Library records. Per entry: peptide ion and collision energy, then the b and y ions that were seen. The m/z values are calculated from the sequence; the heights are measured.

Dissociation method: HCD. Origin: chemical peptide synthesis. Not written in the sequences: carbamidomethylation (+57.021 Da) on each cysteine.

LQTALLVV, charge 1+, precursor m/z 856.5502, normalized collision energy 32
217.155 11 y2+
242.150 77 b2+
343.198 53 b3+
414.235 100 b4+
527.319 97 b5+
640.403 47 b6+
739.471 10 b7+

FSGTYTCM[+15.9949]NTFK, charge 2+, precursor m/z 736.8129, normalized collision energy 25
147.113 13 y1+
235.108 40 b2+
292.129 8 b3+
294.181 16 y2+
393.177 26 b4+
395.229 8 y3+
459.196 4 y7++
509.272 10 y4+
540.728 25 y8++
556.240 10 b5+
591.252 9 y9++
619.763 29 y10++
656.307 13 y5+
657.288 4 b6+
663.279 20 y11++
816.338 47 y6+
917.386 100 y7+
1078.397 1 b9+
1080.449 67 y8+
1179.445 2 b10+
1181.497 13 y9+
1238.518 38 y10+
1325.550 11 y11+

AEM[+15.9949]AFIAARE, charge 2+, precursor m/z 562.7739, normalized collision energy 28
148.060 42 y1+
201.087 29 b2+
280.164 3 y5++
304.162 10 y2+
348.122 49 b3+
375.199 27 y3+
419.159 29 b4+
446.236 87 y4+
462.734 51 y8++
489.247 6 b9++
527.255 7 y9++
559.320 100 y5+
566.228 20 b5+
679.312 8 b6+
706.388 89 y6+
777.425 78 y7+
924.461 36 y8+

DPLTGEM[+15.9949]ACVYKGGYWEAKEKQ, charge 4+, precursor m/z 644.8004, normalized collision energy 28
147.076 100 y1+
213.087 45 b2+
275.171 10 y2+
302.177 8 y5++
326.171 25 b3+
404.214 5 y3+
427.219 17 b4+
459.738 7 y7++
532.309 9 y4+
541.269 5 y8++
598.291 8 y10++
603.346 18 y5+
655.306 15 y16+++
662.338 8 y11++
698.320 4 y17+++
717.328 27 y18+++
732.389 13 y6+
743.870 18 y12++
751.010 36 y19+++
788.705 6 y20+++
793.404 10 y13++
873.419 21 y14++
908.938 15 y15++
918.468 8 y7+
982.456 6 y16++
1075.488 8 y18++
1195.574 5 y10+

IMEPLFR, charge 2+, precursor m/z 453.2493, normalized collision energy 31
175.119 17 y1+
245.132 20 b2+
266.666 8 y4++
322.187 9 y2+
374.174 2 b3+
435.271 5 y3+
532.324 100 y4+
661.367 61 y5+
792.407 50 y6+

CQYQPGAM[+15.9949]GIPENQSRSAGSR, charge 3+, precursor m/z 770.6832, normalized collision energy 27
289.096 20 b2+
452.160 12 b3+
580.218 8 b4+
594.789 13 y11++
679.842 4 y13++
753.360 3 y14++
788.878 3 y15++
817.389 5 y16++
865.916 100 y17++
929.945 11 y18++
1011.477 22 y19++

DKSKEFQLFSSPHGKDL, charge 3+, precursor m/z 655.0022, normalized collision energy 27
132.102 19 y1+
244.129 38 b2+
247.129 15 y2+
285.156 11 y5++
331.161 10 b3+
333.682 28 y6++
368.187 7 b6++
375.224 10 y3+
377.198 15 y7++
420.714 14 y8++
432.245 33 y4+
459.256 9 b4+
488.759 33 b8++
494.248 27 y9++
550.790 10 y10++
562.293 30 b9++
569.304 35 y5+
588.299 11 b5+
605.809 11 b10++
614.820 4 y11++
649.325 78 b11++
666.357 83 y6+
688.354 4 y12++
735.367 19 b6+
752.875 13 y13++
753.389 35 y7+
766.381 8 b13++
794.891 7 b14++
816.923 13 y14++
840.421 100 y8+
858.939 13 b15++
860.439 55 y15++
863.426 31 b7+
916.452 8 b16++
976.510 28 b8+
987.489 73 y9+
1100.573 27 y10+
1123.578 7 b9+
1210.610 4 b10+
1297.642 4 b11+
1375.700 3 y12+

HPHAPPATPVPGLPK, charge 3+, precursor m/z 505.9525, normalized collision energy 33
147.113 14 y1+
222.111 7 b4++
235.119 30 b2+
244.166 56 y2+
256.166 9 y5++
270.638 47 b5++
319.164 10 b6++
354.226 7 y7++
354.682 15 b7++
357.250 2 y3+
404.750 2 y8++
405.206 3 b8++
414.271 2 y4+
443.215 42 b4+
511.324 100 y5+
537.321 2 y11++
540.268 8 b5+
610.392 7 y6+
707.445 35 y7+
708.358 11 b7+
808.493 5 y8+
809.405 5 b8+
879.530 2 y9+
976.583 2 y10+

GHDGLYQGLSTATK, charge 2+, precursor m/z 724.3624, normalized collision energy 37
147.113 38 y1+
195.088 100 b2+
248.160 31 y2+
310.115 24 b3+
319.198 15 y3+
367.136 15 b4+
420.245 15 y4+
480.220 20 b5+
507.277 18 y5+
643.283 12 b6+
677.383 22 y7+
771.342 12 b7+
828.363 10 b8+
1138.610 8 y11+

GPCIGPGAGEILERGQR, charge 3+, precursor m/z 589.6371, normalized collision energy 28
155.081 3 b2+
315.112 22 b3+
428.196 4 b4+
485.218 3 b5+
529.291 1 y9++
593.320 2 y11++
641.847 39 y12++
670.357 100 y13++
726.900 34 y14++
806.915 20 y15++

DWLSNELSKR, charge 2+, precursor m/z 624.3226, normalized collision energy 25
175.119 12 y1+
302.114 100 b2+
303.214 3 y2+
390.246 9 y3+
415.198 21 b3+
417.227 9 y7++
473.769 56 y8++
502.230 6 b4+
503.330 9 y4+
566.809 59 y9++
632.373 8 y5+
745.315 3 b6+
746.416 19 y6+
833.448 76 y7+
858.399 1 b7+
946.532 37 y8+

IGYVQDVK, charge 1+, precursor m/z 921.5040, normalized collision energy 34
147.113 14 y1+
171.113 4 b2+
246.181 42 y2+
334.176 100 b3+
361.208 32 y3+
433.245 26 b4+
489.267 47 y4+
561.303 11 b5+
588.335 29 y5+
676.330 44 b6+
751.398 10 y6+
775.398 6 b7+
808.420 16 y7+

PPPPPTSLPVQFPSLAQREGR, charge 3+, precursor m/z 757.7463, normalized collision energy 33
175.119 6 y1+
181.095 1 y3++
195.113 37 b2+
232.140 15 y2+
292.166 1 b3+
361.183 3 y3+
507.278 9 y9++
580.812 4 y10++
644.841 4 y11++
645.343 3 y5+
694.376 1 y12++
716.380 3 y6+
742.902 72 y13++
787.435 4 b8+
799.444 9 y14++
842.960 18 y15++
884.488 3 b9+
893.484 22 y16++
942.010 100 y17++
990.537 91 y18++
1013.549 7 y9+
1039.063 84 y19++
1087.589 9 y20++
1160.617 3 y10+
1484.797 4 y13+

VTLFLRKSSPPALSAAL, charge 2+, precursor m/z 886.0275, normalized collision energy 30
132.102 10 y1+
201.123 26 b2+
203.139 21 y2+
274.176 5 y3+
314.207 5 b3+
361.208 3 y4+
461.276 13 b4+
474.292 5 y5+
565.340 8 b10++
574.360 5 b5+
613.866 5 b11++
642.382 10 y7+
649.385 44 b12++
705.927 82 b13++
729.427 3 y14++
730.461 18 b6+
739.435 74 y8+
749.443 54 b14++
784.962 100 b15++
820.480 95 b16++
826.467 8 y9+
836.493 5 y16++
858.556 15 b7+
945.588 15 b8+
1032.620 59 b9+
1041.594 5 y11+
1129.673 10 b10+
1197.695 8 y12+
1226.726 5 b11+
1297.763 21 b12+
1310.779 5 y13+
1410.847 18 b13+